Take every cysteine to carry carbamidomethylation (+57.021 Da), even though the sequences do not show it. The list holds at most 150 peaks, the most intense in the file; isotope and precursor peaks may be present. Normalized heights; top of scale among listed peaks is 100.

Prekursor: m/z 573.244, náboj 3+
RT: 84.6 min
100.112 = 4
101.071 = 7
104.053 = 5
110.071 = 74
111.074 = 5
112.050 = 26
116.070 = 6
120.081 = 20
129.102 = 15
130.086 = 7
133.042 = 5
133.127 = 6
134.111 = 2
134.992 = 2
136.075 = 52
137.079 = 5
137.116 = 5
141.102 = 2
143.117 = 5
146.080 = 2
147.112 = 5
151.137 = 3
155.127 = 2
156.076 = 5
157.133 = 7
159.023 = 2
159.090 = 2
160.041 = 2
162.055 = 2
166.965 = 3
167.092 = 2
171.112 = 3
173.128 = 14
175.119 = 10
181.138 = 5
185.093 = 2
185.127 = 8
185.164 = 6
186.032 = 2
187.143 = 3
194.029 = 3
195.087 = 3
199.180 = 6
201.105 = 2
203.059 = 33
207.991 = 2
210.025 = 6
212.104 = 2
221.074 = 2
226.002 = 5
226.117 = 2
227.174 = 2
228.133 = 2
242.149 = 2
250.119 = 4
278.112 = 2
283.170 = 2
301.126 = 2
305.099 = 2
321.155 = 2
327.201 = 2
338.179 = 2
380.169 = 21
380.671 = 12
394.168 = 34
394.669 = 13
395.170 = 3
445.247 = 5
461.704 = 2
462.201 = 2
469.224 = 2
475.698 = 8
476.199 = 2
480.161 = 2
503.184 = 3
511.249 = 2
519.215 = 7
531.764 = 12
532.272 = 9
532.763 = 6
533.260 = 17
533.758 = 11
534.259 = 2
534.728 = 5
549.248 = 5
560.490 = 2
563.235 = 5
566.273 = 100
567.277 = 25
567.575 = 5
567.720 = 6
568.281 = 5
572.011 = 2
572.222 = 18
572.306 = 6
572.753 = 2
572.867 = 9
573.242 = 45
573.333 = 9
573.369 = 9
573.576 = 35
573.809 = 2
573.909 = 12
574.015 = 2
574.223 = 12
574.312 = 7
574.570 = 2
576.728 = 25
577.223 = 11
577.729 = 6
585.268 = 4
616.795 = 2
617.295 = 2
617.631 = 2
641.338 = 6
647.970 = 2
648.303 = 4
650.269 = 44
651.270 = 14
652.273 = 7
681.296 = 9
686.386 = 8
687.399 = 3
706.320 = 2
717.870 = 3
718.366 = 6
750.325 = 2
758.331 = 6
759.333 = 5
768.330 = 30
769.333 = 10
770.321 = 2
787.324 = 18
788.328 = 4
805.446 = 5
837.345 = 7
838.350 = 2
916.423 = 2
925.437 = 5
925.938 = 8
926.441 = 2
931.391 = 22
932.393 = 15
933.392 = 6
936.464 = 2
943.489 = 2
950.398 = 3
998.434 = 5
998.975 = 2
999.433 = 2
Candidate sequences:
1. (+42.01)-CNYLGHYSDPMYR (very high, 99%)
Elemental formula: C75H104N20O23S2
Theoretical neutral mass: 1716.7025 Da
Share of listed intensity explained: 57%
Cleavages seen: 11 of 12
Neutral mass: 1716.710 Da
Order not shown by the fragments: N2-Y3
Assigned peaks:
175.119	y1
338.179	y2
469.224	y3
566.273	y4
681.296	y5
768.330	y6
931.391	y7
534.728	y8^2
563.235	y9^2
758.331	y12^2
480.161	b3
650.269	b5
787.324	b6
394.168	b6^2
950.398	b7
475.698	b7^2
519.215	b8^2
576.728	b9^2
321.155	y2-NH3
549.248	y4-NH3
750.325	y6-H2O
567.720	b9-H2O^2
567.575	precursor-NH3^3
573.242	precursor^3
143.117	internal LG-CO
167.092	internal GH-CO
171.112	internal LG
195.087	internal GH
250.119	internal NY-CO
278.112	internal NY
503.184	internal HYSD
104.053	imm(M)
110.071	imm(H)
133.042	imm(C(cam))
136.075	imm(Y)
111.074	imm(H) M+1
137.079	imm(Y) M+1
394.669	b6^2 M+1
395.170	b6^2 M+2
476.199	b7^2 M+1
567.277	y4 M+1
568.281	y4 M+2
573.576	precursor^3 M+1
573.909	precursor^3 M+2
651.270	b5 M+1
652.273	b5 M+2
769.333	y6 M+1
788.328	b6 M+1
932.393	y7 M+1
933.392	y7 M+2

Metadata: The origin of the sample is Homo sapiens. Recorded for this sample: material: cultured cells; method: SILAC triplex (light, medium, heavy), Q Exactive HCD DDA; mixed cell types: embryonic stem cells, embryonic stem cell-derived MSC, bone marrow-derived MSC; extract: cytosolic protein fraction; fraction: 10. The enzyme used for digestion was trypsin. Fragmentation = HCD.